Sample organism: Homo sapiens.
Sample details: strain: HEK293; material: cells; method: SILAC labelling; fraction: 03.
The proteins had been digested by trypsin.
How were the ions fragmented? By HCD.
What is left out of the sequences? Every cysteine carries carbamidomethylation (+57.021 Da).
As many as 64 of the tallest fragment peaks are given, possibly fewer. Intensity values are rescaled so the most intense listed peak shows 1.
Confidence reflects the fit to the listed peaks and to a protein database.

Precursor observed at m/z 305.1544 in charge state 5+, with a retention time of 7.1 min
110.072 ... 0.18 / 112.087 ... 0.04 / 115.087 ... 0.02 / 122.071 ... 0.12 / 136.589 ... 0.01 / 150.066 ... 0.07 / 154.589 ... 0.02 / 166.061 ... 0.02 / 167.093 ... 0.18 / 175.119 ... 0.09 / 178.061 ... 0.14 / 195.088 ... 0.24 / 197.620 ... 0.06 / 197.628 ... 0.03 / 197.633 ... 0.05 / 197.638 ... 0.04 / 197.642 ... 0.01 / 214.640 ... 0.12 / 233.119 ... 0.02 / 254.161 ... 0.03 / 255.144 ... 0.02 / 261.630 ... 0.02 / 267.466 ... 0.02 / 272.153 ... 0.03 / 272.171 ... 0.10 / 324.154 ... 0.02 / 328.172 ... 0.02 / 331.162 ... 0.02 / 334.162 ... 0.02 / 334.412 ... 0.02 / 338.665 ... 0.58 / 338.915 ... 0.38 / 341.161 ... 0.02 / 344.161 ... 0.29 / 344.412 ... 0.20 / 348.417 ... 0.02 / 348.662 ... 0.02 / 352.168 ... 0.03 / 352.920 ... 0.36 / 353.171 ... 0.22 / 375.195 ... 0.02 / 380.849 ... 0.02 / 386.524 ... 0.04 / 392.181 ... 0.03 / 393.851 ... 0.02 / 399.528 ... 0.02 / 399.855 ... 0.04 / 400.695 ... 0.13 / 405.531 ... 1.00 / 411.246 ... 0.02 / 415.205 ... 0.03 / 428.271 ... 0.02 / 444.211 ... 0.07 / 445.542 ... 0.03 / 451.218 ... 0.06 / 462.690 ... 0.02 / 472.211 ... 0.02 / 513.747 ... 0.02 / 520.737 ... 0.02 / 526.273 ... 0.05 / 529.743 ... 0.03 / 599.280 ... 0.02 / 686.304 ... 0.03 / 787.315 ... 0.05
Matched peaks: {"imm H": 110.072, "imm R-NH3": 112.087, "y2++": 136.589, "b3++": 154.589, "internal GH-CO": 167.093, "y1": 175.119, "internal GH": 195.088, "y3++": 214.640, "y2-H2O": 254.161, "y2-NH3": 255.144, "y6+++": 267.466, "y4++": 272.153, "y2": 272.171, "internal GNR": 328.172, "y5++": 352.168, "b7-NH3++": 353.171, "y9+++": 386.524, "y6-NH3++": 392.181, "y6++": 400.695, "y10+++": 405.531, "y3-NH3": 411.246, "internal GNRS": 415.205, "y3": 428.271, "y7++": 444.211, "y11+++": 451.218, "y8-NH3++": 513.747, "y4-NH3": 526.273, "y10-NH3++": 599.280, "y5-NH3": 686.304}
Peptide call: LGHGNRSPCDRPR [99%]
Chemical formula: C60H100N26O19S
Monoisotopic mass: 1520.7379 Da
Precursor error: -1.5 ppm
Intensity explained: 50%
Bonds covered: 10 of 12
Measured neutral mass: 1520.736 Da
Order not shown by the fragments: L1-G2, N5-R6